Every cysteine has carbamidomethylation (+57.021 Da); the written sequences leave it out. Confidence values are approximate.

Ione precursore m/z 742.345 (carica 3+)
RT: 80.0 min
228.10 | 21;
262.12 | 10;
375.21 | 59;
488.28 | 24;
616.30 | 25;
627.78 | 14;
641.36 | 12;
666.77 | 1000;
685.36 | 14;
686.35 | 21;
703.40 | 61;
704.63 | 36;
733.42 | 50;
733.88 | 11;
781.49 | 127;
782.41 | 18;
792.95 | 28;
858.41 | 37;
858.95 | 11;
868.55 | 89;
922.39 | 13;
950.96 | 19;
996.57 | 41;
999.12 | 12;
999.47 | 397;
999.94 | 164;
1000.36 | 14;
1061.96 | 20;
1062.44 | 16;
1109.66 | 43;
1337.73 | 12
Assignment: INPGQMSNEDQTKFDTLMR
Confidence in the match: fairly confident, 90%
PTMs: none
Bonds covered: 3 of 18
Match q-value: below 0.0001
Source protein: DUF6815 domain-containing protein (AB1Y20_023403, A0AB34JDR4)
Neutral mass: 2224.013 Da
Identified fragments: 792.95 y13++, 858.41 y14++, 999.47 y17++, 666.77 y17+++, 228.10 b2

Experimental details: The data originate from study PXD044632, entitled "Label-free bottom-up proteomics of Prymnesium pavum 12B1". This sample is of Prymnesium parvum origin. Sample details: strain: 12B1; material: lyophilized cell pellet; extract: tryptic peptides (urea/SDS lysate). The protease used was trypsin. Fragmentation was carried out by CID, with Orbitrap Fusion as the instrument. Fragments were measured at unit resolution, so match them within 0.5 m/z.